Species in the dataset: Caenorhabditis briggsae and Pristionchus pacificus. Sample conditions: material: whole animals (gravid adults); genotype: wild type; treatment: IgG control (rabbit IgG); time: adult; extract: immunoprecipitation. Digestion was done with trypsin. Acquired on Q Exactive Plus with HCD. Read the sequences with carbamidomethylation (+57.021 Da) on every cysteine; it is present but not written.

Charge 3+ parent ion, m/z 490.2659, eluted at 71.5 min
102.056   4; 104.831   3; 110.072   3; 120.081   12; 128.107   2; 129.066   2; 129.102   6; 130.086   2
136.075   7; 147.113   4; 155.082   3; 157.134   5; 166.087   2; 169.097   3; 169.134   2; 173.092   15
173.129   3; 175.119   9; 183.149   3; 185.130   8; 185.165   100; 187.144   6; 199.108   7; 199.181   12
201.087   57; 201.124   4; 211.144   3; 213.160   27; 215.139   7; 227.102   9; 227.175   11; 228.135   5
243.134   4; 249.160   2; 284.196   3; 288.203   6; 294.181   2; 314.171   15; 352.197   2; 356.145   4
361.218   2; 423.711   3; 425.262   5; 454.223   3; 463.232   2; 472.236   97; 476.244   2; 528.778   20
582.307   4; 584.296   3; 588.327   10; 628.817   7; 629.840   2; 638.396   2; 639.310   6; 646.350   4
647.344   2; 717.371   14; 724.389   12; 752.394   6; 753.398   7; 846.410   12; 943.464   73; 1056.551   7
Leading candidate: VIAELPEEYHLR - near certain
Modified residues: none; Intensity explained: 79%; Bonds covered: 10 of 11; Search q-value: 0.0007; Stretches of unproven order: V1-I2
Interpreted peaks: 102.056 = imm. E; 110.072 = imm. H; 136.075 = imm. Y; 157.134 = int(IA-CO); 173.092 = int(AE-CO); 175.119 = y1; 183.149 = int(LP-CO); 185.130 = int(IA); 185.165 = a2; 199.108 = int(PE-CO); 201.087 = int(AE); 211.144 = int(LP); 213.160 = b2; 215.139 = int(EL-CO); 227.102 = int(PE); 243.134 = int(EL); 284.196 = b3; 288.203 = y2; 314.171 = int(IAE); 356.145 = int(PEE); 423.711 = y6++; 425.262 = y3; 463.232 = y7-H2O++; 472.236 = y7++; 528.778 = y8++; 584.296 = y9-H2O++; 588.327 = y4; 628.817 = y10++; 717.371 = y5; 846.410 = y6; 943.464 = y7; 1056.551 = y8